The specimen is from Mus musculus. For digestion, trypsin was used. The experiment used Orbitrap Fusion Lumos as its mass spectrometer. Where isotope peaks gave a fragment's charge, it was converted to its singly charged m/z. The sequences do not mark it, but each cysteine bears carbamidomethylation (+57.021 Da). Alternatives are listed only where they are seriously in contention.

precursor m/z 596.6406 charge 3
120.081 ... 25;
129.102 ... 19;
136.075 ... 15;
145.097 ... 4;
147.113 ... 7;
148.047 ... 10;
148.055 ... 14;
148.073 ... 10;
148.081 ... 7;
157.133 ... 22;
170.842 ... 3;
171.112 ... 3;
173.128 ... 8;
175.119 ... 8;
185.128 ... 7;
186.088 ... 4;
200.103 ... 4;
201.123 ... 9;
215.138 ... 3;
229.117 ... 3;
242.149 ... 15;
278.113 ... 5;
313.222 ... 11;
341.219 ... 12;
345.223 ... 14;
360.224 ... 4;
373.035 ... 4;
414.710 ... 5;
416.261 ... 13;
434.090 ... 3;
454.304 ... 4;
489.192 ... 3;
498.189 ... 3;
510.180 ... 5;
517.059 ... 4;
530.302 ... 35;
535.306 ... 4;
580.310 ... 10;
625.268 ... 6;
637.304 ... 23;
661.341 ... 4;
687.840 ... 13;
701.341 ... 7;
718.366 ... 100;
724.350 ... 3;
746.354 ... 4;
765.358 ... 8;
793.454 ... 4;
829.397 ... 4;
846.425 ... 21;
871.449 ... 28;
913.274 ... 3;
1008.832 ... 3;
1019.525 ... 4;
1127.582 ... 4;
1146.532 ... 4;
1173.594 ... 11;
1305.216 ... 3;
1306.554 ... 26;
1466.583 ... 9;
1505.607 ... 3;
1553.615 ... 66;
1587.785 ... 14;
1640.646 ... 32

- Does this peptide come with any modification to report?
  None to report.

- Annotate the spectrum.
  a2 157.13; int. IG 171.11; y1 175.12; b2 185.13; int. QG 186.09; int. AQ 200.10; int. LT 215.14; b3 242.15; a4 313.22; b4 341.22; y3 345.22; y4 416.26; b5 454.30; y5 530.30; y6 661.34; y7-NH3 701.34; y7 718.37; y15++ 724.35; y8-NH3 829.40; y8 846.43; b10 871.45; y12 1146.53

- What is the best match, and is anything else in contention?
  * AIGVLTSGGDAQGMNAAVR (secure)